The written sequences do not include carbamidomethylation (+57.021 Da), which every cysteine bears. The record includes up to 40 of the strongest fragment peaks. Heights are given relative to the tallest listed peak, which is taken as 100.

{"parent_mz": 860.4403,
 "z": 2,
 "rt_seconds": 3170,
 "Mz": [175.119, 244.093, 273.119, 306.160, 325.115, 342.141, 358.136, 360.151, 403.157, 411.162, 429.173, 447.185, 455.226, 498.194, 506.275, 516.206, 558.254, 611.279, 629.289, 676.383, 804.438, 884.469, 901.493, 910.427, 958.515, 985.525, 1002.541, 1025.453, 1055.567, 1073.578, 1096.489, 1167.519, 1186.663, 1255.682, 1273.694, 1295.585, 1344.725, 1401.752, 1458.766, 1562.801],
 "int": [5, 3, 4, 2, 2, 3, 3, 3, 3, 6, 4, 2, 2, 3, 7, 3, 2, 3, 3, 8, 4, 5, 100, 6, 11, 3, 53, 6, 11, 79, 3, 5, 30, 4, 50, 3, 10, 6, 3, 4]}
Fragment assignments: 175.12 y1, 244.09 b3-H2O, 273.12 int SGGA, 306.16 y2, 358.14 b5-H2O, 429.17 b6-H2O, 447.19 b6, 506.28 y4, 516.21 b7-H2O, 629.29 b8-H2O, 676.38 y6, 804.44 y7, 884.47 y8-NH3, 901.49 y8, 1002.54 y9, 1055.57 y10-H2O, 1073.58 y10, 1186.66 y11, 1255.68 y12-H2O, 1273.69 y12, 1344.73 y13, 1401.75 y14, 1458.77 y15
First choice: SSSGGASLATPQGLSLMR (0.99)
Modifications: none | Molecular formula: C70H122N22O26S | Error: +2.3 ppm | Explained intensity: 85% | Cleavages seen: 13 of 17 | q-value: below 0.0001 | Precursor neutral mass: 1718.866 Da | Order not shown by the fragments: G13-L14, S15-L16

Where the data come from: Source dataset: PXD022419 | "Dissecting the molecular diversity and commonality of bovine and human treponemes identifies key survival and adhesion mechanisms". Protease: trypsin. Spectra were acquired on Q Exactive.